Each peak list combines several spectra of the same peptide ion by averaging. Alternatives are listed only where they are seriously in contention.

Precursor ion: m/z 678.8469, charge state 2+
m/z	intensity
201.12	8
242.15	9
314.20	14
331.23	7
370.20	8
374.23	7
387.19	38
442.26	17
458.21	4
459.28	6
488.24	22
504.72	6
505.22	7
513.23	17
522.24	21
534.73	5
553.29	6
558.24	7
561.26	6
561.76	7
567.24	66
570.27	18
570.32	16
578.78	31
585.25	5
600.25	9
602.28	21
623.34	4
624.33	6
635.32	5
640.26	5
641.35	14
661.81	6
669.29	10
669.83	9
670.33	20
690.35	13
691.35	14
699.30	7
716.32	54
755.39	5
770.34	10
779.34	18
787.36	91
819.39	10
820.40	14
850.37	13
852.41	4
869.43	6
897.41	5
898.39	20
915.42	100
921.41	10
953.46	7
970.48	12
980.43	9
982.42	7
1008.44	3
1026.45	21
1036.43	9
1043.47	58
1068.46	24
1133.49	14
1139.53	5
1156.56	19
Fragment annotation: 387.19 is y3 +PDR, 488.24 is y4 +T, 602.28 is y5 +N, 716.32 is y6 +N, 787.36 is y7 +A, 915.42 is y8 +Q, 458.21 is y8(2+), 1043.47 is y9 +Q, 522.24 is y9(2+), 1156.56 is y10 +L, 578.78 is y10(2+), 635.32 is y11(2+) +L, 201.12 is b2 +SL, 314.20 is b3 +L, 442.26 is b4 +Q, 570.32 is b5 +Q, 641.35 is b6 +A, 755.39 is b7 +N, 869.43 is b8 +N, 970.48 is b9 +T, 585.25 is y5-NH3, 699.30 is y6-NH3, 770.34 is y7-NH3, 897.41 is y8-H2O, 898.39 is y8-NH3, 1026.45 is y9-NH3, 513.23 is y9-H2O(2+), 1139.53 is y10-NH3, 570.27 is y10-NH3(2+), 553.29 is b5-NH3, 623.34 is b6-H2O, 624.33 is b6-NH3, 852.41 is b8-NH3, 953.46 is b9-NH3, 669.83 is p-H2O(2+), 670.33 is p-NH3(2+), 242.15 is int(LQ), 370.20 is int(LQQ)
ID: SLLQQANNTPDR
Confidence: 99%
PTMs: none | Elemental formula: C55H93N19O21 | Explained intensity: 70% | Bonds covered: 9 of 11 | Residues the ladder does not order: P10-R12

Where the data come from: Sampled organism(s): Zea mays. Fragmentation by CID.